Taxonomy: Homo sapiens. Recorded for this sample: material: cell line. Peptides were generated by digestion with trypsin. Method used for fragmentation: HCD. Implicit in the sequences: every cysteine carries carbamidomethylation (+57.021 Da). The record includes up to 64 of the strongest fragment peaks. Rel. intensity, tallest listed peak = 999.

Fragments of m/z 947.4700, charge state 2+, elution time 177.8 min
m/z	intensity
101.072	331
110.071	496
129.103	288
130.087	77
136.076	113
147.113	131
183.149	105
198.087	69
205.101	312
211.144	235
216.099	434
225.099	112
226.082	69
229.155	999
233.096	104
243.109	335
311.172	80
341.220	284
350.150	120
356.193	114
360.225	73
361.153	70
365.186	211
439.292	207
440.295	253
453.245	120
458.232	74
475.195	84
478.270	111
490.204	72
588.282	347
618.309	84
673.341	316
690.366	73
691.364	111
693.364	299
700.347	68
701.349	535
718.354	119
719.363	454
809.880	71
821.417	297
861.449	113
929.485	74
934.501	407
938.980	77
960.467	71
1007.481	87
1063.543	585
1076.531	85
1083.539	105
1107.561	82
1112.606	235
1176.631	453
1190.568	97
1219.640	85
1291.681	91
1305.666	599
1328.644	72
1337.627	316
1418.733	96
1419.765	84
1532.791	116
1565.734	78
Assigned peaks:
1305.666: y11
1063.543: y9
1176.631: y10
934.501: y8
588.282: b5
101.072: imm. Q
205.101: a2
693.364: y6
821.417: y7
129.103: y1-H2O
365.186: y3
147.113: y1
1532.791: y13
356.193: internal-QNL
478.270: y4
233.096: b2
1418.733: y12
475.195: b4
130.087: y1-NH3
361.153: b3
Candidates:
  TMQNLEIELQSQLSMK picked at isotope +1	high, 90%
Modifications: none; Elemental formula: C79H137N21O28S2; Theoretical neutral mass: 1891.9383 Da; Explained intensity: 39%; Taxon: Homo sapiens; Neutral mass: 1892.925 Da (M+1 peak); Residues the ladder does not order: T1-M2, S11-Q12, S14-M15